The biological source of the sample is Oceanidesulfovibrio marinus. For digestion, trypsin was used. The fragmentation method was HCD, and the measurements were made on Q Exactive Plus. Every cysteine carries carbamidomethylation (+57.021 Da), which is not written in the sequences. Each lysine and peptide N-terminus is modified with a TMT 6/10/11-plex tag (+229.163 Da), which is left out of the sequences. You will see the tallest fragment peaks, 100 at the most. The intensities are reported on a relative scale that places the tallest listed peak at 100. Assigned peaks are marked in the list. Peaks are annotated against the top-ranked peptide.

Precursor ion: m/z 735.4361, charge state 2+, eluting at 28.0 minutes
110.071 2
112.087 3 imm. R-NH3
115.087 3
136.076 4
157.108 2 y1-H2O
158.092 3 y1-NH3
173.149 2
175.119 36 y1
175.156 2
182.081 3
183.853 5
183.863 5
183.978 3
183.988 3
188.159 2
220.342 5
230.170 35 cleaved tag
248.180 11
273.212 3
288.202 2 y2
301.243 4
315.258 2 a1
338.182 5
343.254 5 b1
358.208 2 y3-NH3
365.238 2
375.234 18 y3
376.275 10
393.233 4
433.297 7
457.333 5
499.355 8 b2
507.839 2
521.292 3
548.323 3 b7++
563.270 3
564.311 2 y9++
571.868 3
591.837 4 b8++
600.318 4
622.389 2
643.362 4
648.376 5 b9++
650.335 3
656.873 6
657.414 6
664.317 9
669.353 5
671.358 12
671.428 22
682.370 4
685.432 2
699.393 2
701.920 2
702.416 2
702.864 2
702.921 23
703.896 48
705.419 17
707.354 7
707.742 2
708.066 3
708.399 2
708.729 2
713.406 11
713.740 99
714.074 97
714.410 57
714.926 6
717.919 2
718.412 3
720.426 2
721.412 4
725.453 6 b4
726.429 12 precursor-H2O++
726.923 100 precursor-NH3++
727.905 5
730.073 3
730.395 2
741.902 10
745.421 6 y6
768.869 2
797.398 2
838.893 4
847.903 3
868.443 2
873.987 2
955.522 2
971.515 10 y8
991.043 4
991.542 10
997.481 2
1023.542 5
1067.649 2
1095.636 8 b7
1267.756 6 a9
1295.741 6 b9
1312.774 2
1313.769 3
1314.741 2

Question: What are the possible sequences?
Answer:
#1 IRPEQLESLR 0.99

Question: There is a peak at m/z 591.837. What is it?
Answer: The ion b8++ accounts for m/z 591.837: the first 8 residues (IRPEQLES), charge 2+.